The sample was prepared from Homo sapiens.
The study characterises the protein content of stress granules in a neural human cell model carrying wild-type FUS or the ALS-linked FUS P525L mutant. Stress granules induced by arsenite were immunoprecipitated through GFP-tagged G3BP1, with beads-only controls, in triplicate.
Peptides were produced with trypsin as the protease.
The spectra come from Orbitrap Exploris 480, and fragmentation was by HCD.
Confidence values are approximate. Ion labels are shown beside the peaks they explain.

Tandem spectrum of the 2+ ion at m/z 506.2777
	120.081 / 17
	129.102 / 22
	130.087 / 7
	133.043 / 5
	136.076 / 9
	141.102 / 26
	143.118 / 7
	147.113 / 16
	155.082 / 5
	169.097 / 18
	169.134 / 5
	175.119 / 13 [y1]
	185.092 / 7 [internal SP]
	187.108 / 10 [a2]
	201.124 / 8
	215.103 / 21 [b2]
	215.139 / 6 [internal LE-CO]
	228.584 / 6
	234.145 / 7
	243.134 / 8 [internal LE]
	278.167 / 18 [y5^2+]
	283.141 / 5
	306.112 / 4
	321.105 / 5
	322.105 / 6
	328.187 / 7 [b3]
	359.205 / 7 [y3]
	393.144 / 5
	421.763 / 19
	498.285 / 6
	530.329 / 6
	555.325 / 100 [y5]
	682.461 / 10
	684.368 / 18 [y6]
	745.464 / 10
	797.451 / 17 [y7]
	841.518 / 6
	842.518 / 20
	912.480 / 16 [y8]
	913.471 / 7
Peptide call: VDLEPVSPR
Conf.: 0.99
Precursor error: +1.2 ppm | Bonds covered: 6 of 8 | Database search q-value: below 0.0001 | Organism: Homo sapiens | Measured neutral mass: 1010.541 Da | Residues the ladder does not order: P5-V6, S7-P8